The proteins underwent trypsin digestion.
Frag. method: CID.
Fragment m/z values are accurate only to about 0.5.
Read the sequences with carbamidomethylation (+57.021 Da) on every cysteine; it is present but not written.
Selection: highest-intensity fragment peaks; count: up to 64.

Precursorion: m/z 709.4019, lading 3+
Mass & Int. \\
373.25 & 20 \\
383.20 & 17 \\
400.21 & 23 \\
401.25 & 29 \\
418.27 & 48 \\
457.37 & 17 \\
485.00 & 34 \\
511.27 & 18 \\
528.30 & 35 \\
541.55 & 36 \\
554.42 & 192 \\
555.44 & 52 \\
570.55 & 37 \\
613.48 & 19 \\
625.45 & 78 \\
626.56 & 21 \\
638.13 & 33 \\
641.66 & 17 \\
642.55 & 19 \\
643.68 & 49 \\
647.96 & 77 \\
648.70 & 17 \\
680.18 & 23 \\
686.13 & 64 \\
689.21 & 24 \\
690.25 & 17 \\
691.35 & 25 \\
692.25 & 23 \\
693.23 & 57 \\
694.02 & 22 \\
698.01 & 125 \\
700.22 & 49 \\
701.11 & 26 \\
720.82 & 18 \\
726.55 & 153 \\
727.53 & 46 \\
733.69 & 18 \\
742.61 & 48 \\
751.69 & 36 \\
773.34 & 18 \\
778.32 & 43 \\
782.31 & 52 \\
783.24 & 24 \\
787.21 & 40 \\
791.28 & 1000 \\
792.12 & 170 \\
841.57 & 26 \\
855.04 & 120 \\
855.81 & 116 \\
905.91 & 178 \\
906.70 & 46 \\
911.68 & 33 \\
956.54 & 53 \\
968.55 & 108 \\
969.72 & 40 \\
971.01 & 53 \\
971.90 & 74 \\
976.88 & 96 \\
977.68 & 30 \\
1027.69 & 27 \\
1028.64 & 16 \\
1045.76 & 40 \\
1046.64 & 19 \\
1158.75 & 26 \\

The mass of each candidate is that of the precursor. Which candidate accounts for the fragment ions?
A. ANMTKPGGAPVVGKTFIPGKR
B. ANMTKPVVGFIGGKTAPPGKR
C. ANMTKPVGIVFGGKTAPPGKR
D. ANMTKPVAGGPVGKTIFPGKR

B

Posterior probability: 99%
Peak identities: 400.21 is b4-18 | 401.25 is b4-17 | 418.27 is b4 | 457.37 is y4 | 485.00 is y10^2 | 528.30 is b5-18 | 541.55 is y11^2 | 554.42 is y5 | 555.44 is y5+i | 625.45 is y6 | 626.56 is y6+i | 643.68 is y13^2 | 693.23 is y14^2 | 726.55 is y7 | 727.53 is y7+i | 751.69 is b15^2 | 787.21 is b16^2 | 791.28 is y16^2 | 841.57 is b8 | 855.04 is y17^2 | 905.91 is y18^2 | 911.68 is y9 | 968.55 is y10 | 969.72 is y10+i | 976.88 is b20^2 | 1045.76 is b10 | 1046.64 is b10+i | 1158.75 is b11